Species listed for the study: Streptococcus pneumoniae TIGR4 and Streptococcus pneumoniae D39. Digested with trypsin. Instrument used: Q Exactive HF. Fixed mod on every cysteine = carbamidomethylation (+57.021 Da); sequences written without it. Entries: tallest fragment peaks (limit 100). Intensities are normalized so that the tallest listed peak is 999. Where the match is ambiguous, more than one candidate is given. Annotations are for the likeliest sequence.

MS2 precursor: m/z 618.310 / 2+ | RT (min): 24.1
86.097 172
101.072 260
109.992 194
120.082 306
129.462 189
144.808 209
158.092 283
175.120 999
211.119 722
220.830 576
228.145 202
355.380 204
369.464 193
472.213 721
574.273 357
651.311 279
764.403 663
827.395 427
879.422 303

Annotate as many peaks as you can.
175.120 (y1); 211.119 (b2-NH3); 472.213 (b4); 764.403 (y6); 827.395 (b7); 574.273 (y9-NH3^2); 120.082 (immonium F); 879.422 (y7); 158.092 (y1-NH3); 651.311 (y5); 101.072 (immonium Q); 228.145 (b2); 86.097 (immonium L/I)

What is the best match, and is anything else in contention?
AREDINQFSR (prob. 99%)

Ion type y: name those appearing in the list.
y1, y5, y6 and y7.

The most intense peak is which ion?
The peak at m/z 175.120 is y1: the last residue (R), charge 1+.

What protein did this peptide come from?
Oligoendopeptidase F, putative (SPD_1571, A0A0H2ZPT7, Streptococcus pneumoniae), residues 34 to 43.